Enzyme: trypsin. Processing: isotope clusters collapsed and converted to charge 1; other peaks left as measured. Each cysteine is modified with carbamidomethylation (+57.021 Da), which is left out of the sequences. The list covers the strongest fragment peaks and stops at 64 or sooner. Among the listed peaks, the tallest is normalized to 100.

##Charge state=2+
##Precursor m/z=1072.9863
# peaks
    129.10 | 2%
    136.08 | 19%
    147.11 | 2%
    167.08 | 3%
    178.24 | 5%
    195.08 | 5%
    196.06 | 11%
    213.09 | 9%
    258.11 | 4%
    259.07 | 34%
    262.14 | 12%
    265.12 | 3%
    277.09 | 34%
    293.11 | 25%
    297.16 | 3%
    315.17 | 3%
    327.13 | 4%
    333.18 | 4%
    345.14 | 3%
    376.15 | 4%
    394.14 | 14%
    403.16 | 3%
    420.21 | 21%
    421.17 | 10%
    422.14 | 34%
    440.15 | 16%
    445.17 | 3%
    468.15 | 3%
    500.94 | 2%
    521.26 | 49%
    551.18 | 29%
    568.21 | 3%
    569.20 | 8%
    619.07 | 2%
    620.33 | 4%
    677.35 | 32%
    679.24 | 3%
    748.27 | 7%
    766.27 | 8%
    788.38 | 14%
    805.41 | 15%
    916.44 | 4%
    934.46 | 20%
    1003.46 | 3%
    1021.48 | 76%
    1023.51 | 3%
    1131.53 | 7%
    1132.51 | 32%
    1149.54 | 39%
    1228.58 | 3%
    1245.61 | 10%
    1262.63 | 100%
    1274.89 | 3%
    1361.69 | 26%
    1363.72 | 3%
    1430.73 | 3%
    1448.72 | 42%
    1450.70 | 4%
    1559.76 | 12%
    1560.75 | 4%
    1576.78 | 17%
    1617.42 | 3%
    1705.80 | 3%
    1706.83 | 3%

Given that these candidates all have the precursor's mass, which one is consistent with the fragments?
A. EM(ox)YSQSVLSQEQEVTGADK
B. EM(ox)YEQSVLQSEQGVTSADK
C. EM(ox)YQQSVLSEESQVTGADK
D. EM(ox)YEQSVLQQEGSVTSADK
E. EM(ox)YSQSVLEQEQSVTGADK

Best fit: B

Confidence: very high, 99%
Fragment matches: {"y1": 147.11, "y2": 262.14, "y3": 333.18, "y4": 420.21, "y5": 521.26, "y6": 620.33, "y7": 677.35, "y8": 805.41, "y9": 934.46, "y10": 1021.48, "y11": 1149.54, "y12": 1262.63, "y13": 1361.69, "y14": 1448.72, "y15": 1576.78, "b2": 277.09, "b3": 440.15, "b4": 569.20, "y1-H2O": 129.10, "y3-H2O": 315.17, "y8-NH3": 788.38, "y9-H2O": 916.44, "y10-H2O": 1003.46, "y11-H2O": 1131.53, "y11-NH3": 1132.51, "y12-NH3": 1245.61, "y14-H2O": 1430.73, "y15-NH3": 1559.76, "b2-CH4SO": 213.09, "b2-H2O": 259.07, "b3-CH4SO": 376.15, "b3-H2O": 422.14, "b4-H2O": 551.18, "b5-H2O": 679.24, "b6-H2O": 766.27, "internal EQ": 258.11, "internal YE-CO": 265.12, "internal YE": 293.11, "internal EQS-H2O": 327.13, "internal EQS": 345.14, "internal YEQ-H2O": 403.16, "internal YEQ": 421.17, "internal M(ox)YEQ": 568.21, "Y immonium": 136.08}